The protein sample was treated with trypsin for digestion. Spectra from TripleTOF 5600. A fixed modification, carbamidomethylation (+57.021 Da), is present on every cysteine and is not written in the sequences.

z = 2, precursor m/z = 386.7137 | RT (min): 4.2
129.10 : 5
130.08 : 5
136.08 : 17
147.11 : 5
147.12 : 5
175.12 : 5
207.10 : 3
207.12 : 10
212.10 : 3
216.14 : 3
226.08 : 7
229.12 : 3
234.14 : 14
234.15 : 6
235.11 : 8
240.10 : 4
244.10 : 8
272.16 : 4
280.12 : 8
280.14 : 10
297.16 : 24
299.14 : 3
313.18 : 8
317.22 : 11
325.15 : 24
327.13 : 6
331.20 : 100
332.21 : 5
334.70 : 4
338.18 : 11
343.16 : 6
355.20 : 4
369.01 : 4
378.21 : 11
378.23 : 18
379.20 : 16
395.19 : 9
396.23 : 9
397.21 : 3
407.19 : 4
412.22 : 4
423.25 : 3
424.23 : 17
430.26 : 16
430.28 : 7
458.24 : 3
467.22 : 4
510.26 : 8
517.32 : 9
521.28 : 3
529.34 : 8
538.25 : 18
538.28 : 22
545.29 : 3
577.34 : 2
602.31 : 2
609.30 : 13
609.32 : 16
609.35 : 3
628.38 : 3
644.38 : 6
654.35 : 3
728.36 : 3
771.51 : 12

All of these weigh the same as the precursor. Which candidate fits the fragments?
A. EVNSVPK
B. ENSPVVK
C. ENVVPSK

Final answer: C, ENVVPSK. The counts of b and y ions that match are 2 for A, 2 for B and 6 for C.

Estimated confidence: 95%
Annotation: 129.10 = y1-H2O+, 216.14 = y2-H2O+, 226.08 = b2-H2O+, 234.14 = y2+, 244.10 = b2+, 325.15 = b3-H2O+, 331.20 = y3+, 343.16 = b3+, 430.26 = y4+, 529.34 = y5+, 609.30 = b6-NH3+